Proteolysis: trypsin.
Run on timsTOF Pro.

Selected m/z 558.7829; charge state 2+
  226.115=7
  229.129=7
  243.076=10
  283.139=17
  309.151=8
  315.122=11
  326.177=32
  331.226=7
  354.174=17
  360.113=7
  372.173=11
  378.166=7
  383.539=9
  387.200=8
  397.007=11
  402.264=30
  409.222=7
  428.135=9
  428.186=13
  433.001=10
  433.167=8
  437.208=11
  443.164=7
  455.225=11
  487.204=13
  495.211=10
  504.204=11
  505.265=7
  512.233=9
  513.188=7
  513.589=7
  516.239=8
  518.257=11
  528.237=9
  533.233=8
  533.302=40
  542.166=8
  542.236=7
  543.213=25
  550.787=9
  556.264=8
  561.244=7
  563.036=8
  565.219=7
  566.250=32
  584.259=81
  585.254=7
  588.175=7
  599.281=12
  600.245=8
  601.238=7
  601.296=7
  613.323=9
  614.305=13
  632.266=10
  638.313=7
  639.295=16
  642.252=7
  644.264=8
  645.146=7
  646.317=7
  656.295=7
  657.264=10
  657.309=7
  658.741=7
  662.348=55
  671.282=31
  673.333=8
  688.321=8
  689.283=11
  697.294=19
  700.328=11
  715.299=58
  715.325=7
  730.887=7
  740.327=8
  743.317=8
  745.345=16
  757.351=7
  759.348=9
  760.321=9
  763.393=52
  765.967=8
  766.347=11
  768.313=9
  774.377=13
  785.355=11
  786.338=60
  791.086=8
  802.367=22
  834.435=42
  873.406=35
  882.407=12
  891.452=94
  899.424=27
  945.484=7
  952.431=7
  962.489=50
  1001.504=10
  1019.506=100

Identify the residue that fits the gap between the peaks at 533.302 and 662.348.
Subtraction gives 129.046, which matches the residue mass of glutamate (E) (129.043).

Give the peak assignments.
- y3, 331.226
- y4, 402.264
- y5, 533.302
- y6, 662.348
- y7, 763.393
- y8, 834.435
- y9, 891.452
- y10, 962.489
- y11, 1019.506
- b3, 226.115
- b4, 283.139
- b5, 354.174
- b6, 455.225
- b7, 584.259
- b8, 715.299
- b9, 786.338
- b10, 899.424
- y10-NH3, 945.484
- y11-H2O, 1001.504
- b6-H2O, 437.208
- b7-H2O, 566.250
- b8-H2O, 697.294
- b9-H2O, 768.313
- b11-H2O, 952.431
- a5, 326.177
- a7, 556.264
- internal-MALA, 387.200

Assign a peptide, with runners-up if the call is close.
PGAGATEMALAK
Assignment confidence: 99%